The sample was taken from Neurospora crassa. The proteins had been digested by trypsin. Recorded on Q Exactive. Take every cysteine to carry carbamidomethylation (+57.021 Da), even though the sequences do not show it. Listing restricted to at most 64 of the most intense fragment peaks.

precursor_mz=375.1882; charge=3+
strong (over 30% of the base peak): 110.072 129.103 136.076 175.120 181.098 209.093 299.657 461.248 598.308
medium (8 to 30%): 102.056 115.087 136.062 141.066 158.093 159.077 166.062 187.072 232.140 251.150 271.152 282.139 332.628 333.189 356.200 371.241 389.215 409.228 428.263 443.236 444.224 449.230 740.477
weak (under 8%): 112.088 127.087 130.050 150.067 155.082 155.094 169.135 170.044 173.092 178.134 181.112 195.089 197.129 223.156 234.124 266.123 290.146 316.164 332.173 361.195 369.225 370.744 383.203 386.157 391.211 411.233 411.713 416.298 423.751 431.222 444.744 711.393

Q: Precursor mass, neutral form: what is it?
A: It is 1122.543 Da, since (m/z − 1.00728) × 3 gives that value.

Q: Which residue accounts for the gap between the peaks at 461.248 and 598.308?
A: The difference is 137.060, which corresponds to histidine (H), residue mass 137.059.

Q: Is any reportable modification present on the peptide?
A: Nope.

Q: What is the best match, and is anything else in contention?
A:
* EPGELHQTGR [very strong]

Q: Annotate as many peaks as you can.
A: 102.06 a1+, 110.07 imm(H), 112.09 imm(R-NH3), 127.09 internal PG-CO, 141.07 internal TG-H2O, 155.08 internal PG, 158.09 y1-NH3+, 159.08 internal TG, 175.12 y1+, 187.07 internal GE, 209.09 b2-H2O+, 223.16 internal LH-CO, 232.14 y2+, 251.15 internal LH, 266.12 internal HQ, 299.66 y5++, 316.16 y3-NH3+, 332.17 y9+++, 333.19 y3+, 356.20 y6++, 411.71 y7-H2O++, 443.24 y4-H2O+, 444.22 y4-NH3+, 449.23 y8++, 461.25 y4+, 598.31 y5+, 711.39 y6+